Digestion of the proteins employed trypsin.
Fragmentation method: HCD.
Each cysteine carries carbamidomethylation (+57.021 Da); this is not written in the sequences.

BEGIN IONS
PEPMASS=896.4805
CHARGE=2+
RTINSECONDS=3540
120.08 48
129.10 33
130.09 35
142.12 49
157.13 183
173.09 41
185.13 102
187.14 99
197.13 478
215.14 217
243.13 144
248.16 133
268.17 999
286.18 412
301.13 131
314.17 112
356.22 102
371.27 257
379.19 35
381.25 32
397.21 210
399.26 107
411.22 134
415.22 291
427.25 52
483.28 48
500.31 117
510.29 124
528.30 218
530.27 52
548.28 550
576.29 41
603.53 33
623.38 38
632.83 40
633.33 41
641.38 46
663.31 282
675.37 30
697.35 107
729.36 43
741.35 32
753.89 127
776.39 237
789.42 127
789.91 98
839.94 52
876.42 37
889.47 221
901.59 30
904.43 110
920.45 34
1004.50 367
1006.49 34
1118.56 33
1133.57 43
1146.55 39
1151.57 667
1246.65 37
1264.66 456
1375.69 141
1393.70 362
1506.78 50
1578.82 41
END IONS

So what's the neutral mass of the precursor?
Taking the proton mass 1.00728 off the m/z and then multiplying by 2 gives 1790.946 Da.

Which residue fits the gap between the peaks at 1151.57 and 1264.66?
The separation is 113.09, consistent with leucine or isoleucine (L/I) at residue mass 113.08.

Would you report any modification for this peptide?
No, none to report.

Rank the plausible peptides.
* LTAIELFDILDHYTK - firm, 99%

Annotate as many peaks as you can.
120.08 imm F, 129.10 y1-H2O+, 130.09 y1-NH3+, 157.13 internal AI-CO, 173.09 internal TA, 185.13 internal AI, 187.14 a2+, 197.13 b2-H2O+, 215.14 b2+, 243.13 internal IE, 248.16 y2+, 268.17 b3-H2O+, 286.18 b3+, 301.13 internal HY, 314.17 internal AIE, 356.22 internal IEL, 371.27 a4+, 381.25 b4-H2O+, 399.26 b4+, 411.22 y3+, 415.22 internal TAIE, 427.25 internal AIEL, 500.31 a5+, 510.29 b5-H2O+, 528.30 b5+, 530.27 y4-H2O+, 548.28 y4+, 576.29 y9++, 623.38 b6-H2O+, 632.83 y10++, 633.33 y10++ isotope, 641.38 b6+, 663.31 y5+, 697.35 y11++, 753.89 y12++, 776.39 y6+, 839.94 y14++, 889.47 y7+, 1004.50 y8+, 1133.57 y9-H2O+, 1151.57 y9+, 1246.65 y10-H2O+, 1264.66 y10+, 1375.69 y11-H2O+, 1393.70 y11+, 1506.78 y12+